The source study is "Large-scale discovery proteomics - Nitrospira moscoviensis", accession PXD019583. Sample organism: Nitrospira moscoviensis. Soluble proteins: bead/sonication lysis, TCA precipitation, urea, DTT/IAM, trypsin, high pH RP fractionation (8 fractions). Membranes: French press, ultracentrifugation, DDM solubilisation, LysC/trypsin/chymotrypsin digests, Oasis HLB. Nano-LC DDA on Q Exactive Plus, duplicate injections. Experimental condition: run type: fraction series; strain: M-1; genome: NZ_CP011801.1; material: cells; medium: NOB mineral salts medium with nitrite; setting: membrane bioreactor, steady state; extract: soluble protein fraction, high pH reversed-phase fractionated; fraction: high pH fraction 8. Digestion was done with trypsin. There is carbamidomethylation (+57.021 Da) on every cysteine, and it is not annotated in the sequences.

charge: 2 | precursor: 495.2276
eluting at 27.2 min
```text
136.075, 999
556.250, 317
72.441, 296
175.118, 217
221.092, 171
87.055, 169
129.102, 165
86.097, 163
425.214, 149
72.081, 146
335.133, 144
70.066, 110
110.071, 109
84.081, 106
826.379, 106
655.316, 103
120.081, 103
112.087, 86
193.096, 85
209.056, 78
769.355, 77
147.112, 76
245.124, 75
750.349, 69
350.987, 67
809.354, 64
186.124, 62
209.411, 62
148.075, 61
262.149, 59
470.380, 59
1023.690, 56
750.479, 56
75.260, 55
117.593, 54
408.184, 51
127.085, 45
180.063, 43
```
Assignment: YGNVMYSR
Conf.: 0.99
Calculated mass: 988.4437 Da | Matched intensity: 61% | Bonds covered: 7 of 7 | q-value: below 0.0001 | Observed mass: 988.441 Da
Peak labels: 136.075 (immonium Y); 556.250 (y4); 175.118 (y1); 221.092 (b2); 87.055 (immonium N); 425.214 (y3); 72.081 (immonium V); 335.133 (b3); 826.379 (y7); 655.316 (y5); 112.087 (immonium R-NH3); 193.096 (a2); 769.355 (y6); 245.124 (y2-NH3); 809.354 (y7-NH3); 262.149 (y2); 408.184 (y3-NH3)